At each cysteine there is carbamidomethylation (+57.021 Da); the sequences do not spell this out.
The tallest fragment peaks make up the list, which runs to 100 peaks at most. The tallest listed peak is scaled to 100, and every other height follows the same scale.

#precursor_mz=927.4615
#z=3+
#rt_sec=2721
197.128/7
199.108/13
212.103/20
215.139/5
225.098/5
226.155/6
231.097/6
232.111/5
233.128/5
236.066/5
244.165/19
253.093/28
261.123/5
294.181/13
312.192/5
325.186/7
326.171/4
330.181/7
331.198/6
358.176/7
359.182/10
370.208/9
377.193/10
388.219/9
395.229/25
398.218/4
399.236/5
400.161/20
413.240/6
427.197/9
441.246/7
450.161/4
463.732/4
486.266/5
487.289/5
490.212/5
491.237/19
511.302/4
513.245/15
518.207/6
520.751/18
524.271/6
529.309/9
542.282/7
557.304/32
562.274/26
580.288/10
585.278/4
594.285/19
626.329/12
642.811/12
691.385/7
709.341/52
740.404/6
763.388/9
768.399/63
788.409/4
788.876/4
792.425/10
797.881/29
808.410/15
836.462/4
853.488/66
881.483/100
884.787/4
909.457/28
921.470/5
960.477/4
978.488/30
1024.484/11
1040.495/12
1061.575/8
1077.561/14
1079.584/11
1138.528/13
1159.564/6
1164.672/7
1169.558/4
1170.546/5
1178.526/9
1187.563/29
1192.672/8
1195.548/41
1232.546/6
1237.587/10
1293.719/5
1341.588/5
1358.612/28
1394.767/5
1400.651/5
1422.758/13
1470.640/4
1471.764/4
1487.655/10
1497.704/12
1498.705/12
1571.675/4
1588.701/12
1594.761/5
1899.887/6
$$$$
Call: RLESAPNIPTLTEYGNDTVFANW(+15.99)R
Certainty: 75%
Neutral mass: 2779.363 Da
Fragment matches: y2 377.193 | y3 491.237 | y4 562.274 | y5 709.341 | y6 808.410 | y7 909.457 | y8 1024.484 | y9 1138.528 | y10 1195.548 | y11 1358.612 | y12 1487.655 | y13 1588.701 | y16 1899.887 | b3 399.236 | b4 486.266 | b5 557.304 | b7 768.399 | b8 881.483 | b8^2 441.246 | b10 1079.584 | b11 1192.672 | b12 1293.719 | b13 1422.758 | y2-18 359.182 | y10-17 1178.526 | y11-17 1341.588 | y12-17 1470.640 | y13-17 1571.675 | b10-18 1061.575 | a5 529.309 | a7 740.404 | a8 853.488 | a11 1164.672 | a13 1394.767 | internal TL-18 197.128 | internal PT 199.108 | internal PN 212.103 | internal TL 215.139 | internal TE 231.097 | internal IPT-18 294.181 | internal IPT 312.192 | internal PNI 325.186 | internal PTLT 413.240 | internal YGND 450.161 | internal PTLTE 542.282

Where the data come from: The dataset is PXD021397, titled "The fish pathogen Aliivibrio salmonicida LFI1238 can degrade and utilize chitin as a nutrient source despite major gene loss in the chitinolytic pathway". The sample under study is from Aliivibrio salmonicida LFI1238. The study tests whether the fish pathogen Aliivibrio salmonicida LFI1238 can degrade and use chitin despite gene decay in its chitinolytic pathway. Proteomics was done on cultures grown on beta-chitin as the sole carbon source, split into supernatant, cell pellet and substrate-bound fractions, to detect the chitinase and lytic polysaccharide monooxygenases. Sample conditions: strain: LFI1238; medium: minimal medium with 1% beta-chitin as sole carbon source; time: mid-exponential phase. Peptides were produced with trypsin as the protease. Instrument: Q Exactive (fragmentation by HCD).